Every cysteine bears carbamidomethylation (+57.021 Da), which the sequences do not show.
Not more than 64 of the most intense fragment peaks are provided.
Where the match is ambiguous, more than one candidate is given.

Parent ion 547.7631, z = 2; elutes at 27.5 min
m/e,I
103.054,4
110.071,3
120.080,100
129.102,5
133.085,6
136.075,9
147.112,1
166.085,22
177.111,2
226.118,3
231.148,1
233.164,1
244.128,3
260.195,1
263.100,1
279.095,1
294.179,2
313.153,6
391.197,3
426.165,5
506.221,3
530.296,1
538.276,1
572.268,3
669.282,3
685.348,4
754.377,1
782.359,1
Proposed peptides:
#1 DKFDYLFF: firm
Mods: none
Chemical formula: C56H71N9O14
Monoisotopic mass: 1093.5120 Da
Precursor mass error: -0.4 ppm
Explained intensity: 82%
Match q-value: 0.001
Source protein: NACHT, LRR and PYD domains-containing protein 3 (Nlrp3, Q8R4B8)
Protein positions: 247-254
Precursor neutral mass: 1093.512 Da
Specificity: one end was not made by the enzyme
Residues whose order the peaks leave open: D1-K2
Explained peaks:
- 166.085: y1
- 313.153: y2
- 244.128: b2
- 391.197: b3
- 506.221: b4
- 669.282: b5
- 782.359: b6
- 226.118: b2-H2O
- 754.377: a6
- 263.100: internal FD
- 279.095: internal DY
- 426.165: internal FDY
- 120.080: imm(F)
- 136.075: imm(Y)

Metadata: Organism of origin: Mus musculus. Enzyme used for proteolysis: trypsin. Fragmentation was carried out by HCD, with Q Exactive HF as the instrument.